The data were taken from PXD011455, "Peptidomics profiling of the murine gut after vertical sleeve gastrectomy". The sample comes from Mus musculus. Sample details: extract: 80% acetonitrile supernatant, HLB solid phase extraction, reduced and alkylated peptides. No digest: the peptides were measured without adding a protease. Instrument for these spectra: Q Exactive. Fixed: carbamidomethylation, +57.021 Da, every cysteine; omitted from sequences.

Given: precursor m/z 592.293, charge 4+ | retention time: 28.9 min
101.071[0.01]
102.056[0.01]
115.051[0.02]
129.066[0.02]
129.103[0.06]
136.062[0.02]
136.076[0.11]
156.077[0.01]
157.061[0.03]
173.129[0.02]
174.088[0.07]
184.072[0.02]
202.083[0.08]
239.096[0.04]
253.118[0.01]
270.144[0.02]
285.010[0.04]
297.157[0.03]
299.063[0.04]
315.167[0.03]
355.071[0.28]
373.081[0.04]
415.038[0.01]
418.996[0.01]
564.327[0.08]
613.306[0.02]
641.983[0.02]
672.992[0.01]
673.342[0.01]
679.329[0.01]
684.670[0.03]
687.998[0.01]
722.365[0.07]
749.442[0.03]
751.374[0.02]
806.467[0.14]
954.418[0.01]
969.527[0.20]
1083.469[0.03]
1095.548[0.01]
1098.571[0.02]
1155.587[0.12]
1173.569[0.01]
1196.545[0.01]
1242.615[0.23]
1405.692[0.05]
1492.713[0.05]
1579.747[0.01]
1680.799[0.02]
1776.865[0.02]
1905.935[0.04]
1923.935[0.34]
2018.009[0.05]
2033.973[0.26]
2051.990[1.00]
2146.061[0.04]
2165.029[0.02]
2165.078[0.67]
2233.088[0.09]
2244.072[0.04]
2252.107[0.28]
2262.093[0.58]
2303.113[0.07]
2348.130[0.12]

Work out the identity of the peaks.
564.33 y5+; 749.44 y7+ +GK; 806.47 y8+ +G; 969.53 y9+ +Y; 1098.57 y10+ +E; 1155.59 y11+ +G; 1242.62 y12+ +S; 1405.69 y13+ +Y; 1492.71 y14+ +S; 1579.75 y15+ +S; 1680.80 y16+ +T; 1923.94 y18+ +SR; 641.98 y18+++; 2051.99 y19+ +Q; 684.67 y19+++; 2165.08 y20+ +I; 722.37 y20+++; 2252.11 y21+ +S; 751.37 y21+++; 202.08 b2+ +NS; 315.17 b3+ +I; 613.31 y12-NH3++; 1905.94 y18-H2O+; 2033.97 y19-H2O+; 184.07 b2-H2O+; 297.16 b3-H2O+; 174.09 a2+; 115.05 GG internal; 101.07 Q immonium; 102.06 E immonium; 136.08 Y immonium

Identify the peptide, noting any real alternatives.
{"NSIQSRTSSYSGEYGGKGGKRF": "99%"}

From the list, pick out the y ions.
y5, y7, y8, y9, y10, y11, y12, y13, y14, y15, y16, y18, y19, y20 and y21.

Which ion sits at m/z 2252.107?
The peak at m/z 2252.107 is y21+: the last 21 residues (SIQSRTSSYSGEYGGKGGKRF), charge 1+.